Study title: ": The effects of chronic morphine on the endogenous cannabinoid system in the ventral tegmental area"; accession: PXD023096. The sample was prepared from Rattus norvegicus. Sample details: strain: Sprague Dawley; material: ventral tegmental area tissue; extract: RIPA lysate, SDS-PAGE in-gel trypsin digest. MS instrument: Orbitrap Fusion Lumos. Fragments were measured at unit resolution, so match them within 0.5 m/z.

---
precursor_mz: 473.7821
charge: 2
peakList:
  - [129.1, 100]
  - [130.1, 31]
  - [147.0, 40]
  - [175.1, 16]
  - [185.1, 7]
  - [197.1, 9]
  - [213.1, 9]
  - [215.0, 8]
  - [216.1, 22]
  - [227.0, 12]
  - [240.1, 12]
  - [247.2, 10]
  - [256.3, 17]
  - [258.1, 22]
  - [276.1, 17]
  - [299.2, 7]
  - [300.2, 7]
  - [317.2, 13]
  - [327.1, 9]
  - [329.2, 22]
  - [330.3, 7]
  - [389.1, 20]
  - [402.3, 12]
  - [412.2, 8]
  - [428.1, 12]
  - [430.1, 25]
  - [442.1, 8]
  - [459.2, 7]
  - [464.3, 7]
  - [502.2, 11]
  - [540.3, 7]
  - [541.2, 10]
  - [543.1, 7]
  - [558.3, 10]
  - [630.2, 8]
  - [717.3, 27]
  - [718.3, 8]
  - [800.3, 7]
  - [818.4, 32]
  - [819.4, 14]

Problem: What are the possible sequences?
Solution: EKATLSK(+42.01)K - good, 85% or KTSQLLEK - speculative, 5%

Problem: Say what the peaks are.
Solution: y1-H2O at 129.1 | y1 at 147.0 | b2-H2O at 240.1 | b2 at 258.1 | y2-H2O at 299.2 | y2-NH3 at 300.2 | y2 at 317.2 | b3 at 329.2 | b4-H2O at 412.2 | b4 at 430.1 | b6 at 630.2 | b7 at 800.3

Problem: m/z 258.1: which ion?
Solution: The identity of the m/z 258.1 peak is b2: the first 2 residues (EK), charge 1+.

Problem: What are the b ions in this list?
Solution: b2, b3, b4, b6 and b7.

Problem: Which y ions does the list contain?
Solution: y1 and y2.